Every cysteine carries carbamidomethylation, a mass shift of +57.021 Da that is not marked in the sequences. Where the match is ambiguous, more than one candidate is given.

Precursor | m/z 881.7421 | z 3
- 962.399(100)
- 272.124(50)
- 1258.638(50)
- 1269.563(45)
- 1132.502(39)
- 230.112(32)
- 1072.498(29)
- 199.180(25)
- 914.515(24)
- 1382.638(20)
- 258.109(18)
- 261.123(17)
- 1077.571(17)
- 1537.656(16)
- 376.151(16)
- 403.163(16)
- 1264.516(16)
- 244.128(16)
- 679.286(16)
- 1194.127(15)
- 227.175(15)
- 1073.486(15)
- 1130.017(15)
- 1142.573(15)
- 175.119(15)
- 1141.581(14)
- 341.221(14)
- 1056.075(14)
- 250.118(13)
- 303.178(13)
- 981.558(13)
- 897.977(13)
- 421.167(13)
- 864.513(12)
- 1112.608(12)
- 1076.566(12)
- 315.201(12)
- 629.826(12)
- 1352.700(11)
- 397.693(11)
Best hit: GDVIDPYVCIEIHGIPADCSEQR - good
Mods: only the fixed ones | Molecular formula: C112H175N31O39S2 | Calculated monoisotopic mass: 2642.2105 Da | Intensity explained: 54% | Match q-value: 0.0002 | Taxon: Homo sapiens | Measured neutral mass: 2642.204 Da | Order not shown by the fragments: G1-V3, P6-E11, G14-I15, P16-D18, C19-E21
Peak identities: [(175.119, "y1"), (230.112, "internal EQ-CO"), (244.128, "a3"), (258.109, "internal EQ"), (261.123, "internal PY"), (272.124, "b3"), (303.178, "y2"), (376.151, "internal DPY"), (403.163, "internal CIE"), (679.286, "y5"), (962.399, "y8"), (1072.498, "y18++"), (1130.017, "y19++"), (1132.502, "y10"), (1269.563, "y11"), (1382.638, "y12")]

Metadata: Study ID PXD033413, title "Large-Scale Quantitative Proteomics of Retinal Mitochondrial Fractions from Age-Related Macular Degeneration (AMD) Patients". The sample comes from Homo sapiens. Sample details: material: retinal pigment epithelium, organelle-enriched fraction; clinical group: no AMD (Minnesota Grading System stage 1). The protease here was trypsin. The instrument in this experiment was Orbitrap Fusion Lumos.